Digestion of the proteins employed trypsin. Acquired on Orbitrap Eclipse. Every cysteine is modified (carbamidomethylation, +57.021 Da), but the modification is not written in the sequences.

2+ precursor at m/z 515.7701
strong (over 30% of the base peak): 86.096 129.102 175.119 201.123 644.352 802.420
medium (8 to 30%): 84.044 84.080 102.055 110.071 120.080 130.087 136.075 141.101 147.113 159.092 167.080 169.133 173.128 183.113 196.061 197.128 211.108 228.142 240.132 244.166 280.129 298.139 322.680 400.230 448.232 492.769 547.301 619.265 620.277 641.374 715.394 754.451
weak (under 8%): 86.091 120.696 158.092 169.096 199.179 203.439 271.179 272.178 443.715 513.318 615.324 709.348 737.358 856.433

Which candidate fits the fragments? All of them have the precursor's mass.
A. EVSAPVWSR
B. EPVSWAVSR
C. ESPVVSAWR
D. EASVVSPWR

EVSAPVWSR, listed as A.

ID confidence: firm, 99%
Peak labels: y(5) 644.352, y(7) 802.420, a(2) 201.123, y(1) 175.119, b(3)-H2O 298.139, y(5)^2 322.680, immonium E-H2O 84.044, a(1) 102.055, y(3) 448.232, PV internal 197.128, immonium W 159.092, b(2)-H2O 211.108, y(6) 715.394, y(4) 547.301, PV-CO internal 169.133, AP-CO internal 141.101, y(1)-NH3 158.092, b(8) 856.433, AP internal 169.096